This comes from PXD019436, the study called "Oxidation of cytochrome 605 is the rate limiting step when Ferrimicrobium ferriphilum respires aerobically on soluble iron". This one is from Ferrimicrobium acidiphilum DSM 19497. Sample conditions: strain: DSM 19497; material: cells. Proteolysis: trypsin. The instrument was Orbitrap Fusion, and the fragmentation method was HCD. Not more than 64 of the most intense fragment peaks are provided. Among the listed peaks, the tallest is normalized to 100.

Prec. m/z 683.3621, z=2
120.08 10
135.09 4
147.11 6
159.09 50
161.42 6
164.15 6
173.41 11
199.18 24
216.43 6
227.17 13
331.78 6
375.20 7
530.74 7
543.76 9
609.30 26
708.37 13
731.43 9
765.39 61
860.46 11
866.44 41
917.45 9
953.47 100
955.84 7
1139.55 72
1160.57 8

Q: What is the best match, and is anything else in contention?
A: LLWSTGVSFEAR
Confidence in the match: 99%

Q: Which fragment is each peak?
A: 953.47 = y9+, 1139.55 = y10+, 765.39 = y7+, 159.09 = W immonium, 866.44 = y8+, 609.30 = y5+, 199.18 = a2+, 708.37 = y6+, 227.17 = b2+, 120.08 = F immonium, 375.20 = y3+

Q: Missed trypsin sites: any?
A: Missed cleavages: none.

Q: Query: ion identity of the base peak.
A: Peak m/z 953.47 -> y9+: the last 9 residues (STGVSFEAR), charge 1+.

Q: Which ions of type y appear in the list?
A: y3, y5, y6, y7, y8, y9 and y10.